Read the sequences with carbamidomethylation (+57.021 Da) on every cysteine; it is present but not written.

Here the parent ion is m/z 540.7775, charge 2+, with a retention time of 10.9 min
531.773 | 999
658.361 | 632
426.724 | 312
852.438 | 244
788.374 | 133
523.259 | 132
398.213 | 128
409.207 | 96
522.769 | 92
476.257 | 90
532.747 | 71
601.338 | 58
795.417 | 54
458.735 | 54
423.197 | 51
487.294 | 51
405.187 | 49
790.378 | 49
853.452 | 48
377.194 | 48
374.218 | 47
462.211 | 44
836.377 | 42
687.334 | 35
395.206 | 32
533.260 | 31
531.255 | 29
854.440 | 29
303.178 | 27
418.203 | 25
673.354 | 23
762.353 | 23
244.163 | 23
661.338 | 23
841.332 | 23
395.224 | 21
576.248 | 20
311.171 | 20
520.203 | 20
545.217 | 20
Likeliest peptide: EVGHGNLAQR, 99%
Modifications: none
Monoisotopic mass: 1079.5472 Da
Mass error: -6.2 ppm
Order not fixed by the main ion series: Q9-R10
Peak labels: y2 at 303.18, y3 at 374.22, y4 at 487.29, y5 at 601.34, y6 at 658.36, y7 at 795.42, y7(2+) at 398.21, y8 at 852.44, y8(2+) at 426.72, y9(2+) at 476.26, b4 at 423.20, b4-18 at 405.19, b5-18 at 462.21, b6-18 at 576.25, a4 at 395.21, parent-18(2+) at 531.77

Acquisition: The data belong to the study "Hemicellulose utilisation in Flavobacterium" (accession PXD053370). The sample was sourced from Flavobacterium sp. F52. Conditions of this sample: material: whole cells; medium: minimal A medium with glucose. Protein cleavage by trypsin. Acquired on Orbitrap Fusion.